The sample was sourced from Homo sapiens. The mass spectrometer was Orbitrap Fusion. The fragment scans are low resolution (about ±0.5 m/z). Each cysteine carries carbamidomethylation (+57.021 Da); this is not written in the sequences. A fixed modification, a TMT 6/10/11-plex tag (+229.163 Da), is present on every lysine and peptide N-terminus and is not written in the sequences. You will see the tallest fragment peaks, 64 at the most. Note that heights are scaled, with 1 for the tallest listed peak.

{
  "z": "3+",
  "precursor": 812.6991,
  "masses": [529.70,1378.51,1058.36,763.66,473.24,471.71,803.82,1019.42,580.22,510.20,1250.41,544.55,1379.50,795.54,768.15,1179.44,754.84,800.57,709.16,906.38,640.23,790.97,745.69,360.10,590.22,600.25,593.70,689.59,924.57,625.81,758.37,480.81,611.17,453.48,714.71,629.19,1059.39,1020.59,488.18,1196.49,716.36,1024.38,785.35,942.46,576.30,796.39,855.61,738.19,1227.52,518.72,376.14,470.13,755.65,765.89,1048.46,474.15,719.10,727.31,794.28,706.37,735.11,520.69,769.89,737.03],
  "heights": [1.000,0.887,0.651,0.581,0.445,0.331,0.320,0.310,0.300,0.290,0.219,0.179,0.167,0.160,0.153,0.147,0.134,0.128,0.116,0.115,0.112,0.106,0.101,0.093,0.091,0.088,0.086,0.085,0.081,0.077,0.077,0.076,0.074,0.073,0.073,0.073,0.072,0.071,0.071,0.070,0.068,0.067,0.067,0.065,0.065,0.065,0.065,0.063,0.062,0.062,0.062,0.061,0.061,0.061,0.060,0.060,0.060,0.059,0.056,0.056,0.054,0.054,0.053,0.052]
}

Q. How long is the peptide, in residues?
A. 16 residues long.

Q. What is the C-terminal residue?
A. K = lysine.

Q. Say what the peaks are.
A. 376.14 -> y(1) | 473.24 -> y(2) | 640.23 -> y(3) | 727.31 -> y(4) | 1058.36 -> y(7) | 529.70 -> y(7)(2+) | 593.70 -> y(8)(2+) | 709.16 -> y(10)(2+) | 765.89 -> y(11)(2+) | 906.38 -> b(5) | 1019.42 -> b(6) | 510.20 -> b(6)(2+) | 1179.44 -> b(7) | 1250.41 -> b(8) | 625.81 -> b(8)(2+) | 1378.51 -> b(9) | 689.59 -> b(9)(2+) | 738.19 -> b(10)(2+) | 716.36 -> y(5)-98 | 480.81 -> y(7)-98(2+) | 580.22 -> y(9)-98(2+) | 600.25 -> b(3)-18 | 590.22 -> a(3) | 474.15 -> y(2) iso1 | 1020.59 -> b(6) iso1 | 1059.39 -> y(7) iso1 | 1379.50 -> b(9) iso1

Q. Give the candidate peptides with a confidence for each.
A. DCLCQLCAQPM(ox)SSS(ph)PK, very likely, 95%

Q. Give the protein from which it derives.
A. Actin-binding LIM protein 1 (ABLIM1, O14639), residues 203 to 218.

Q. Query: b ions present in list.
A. b5, b6, b7, b8, b9 and b10.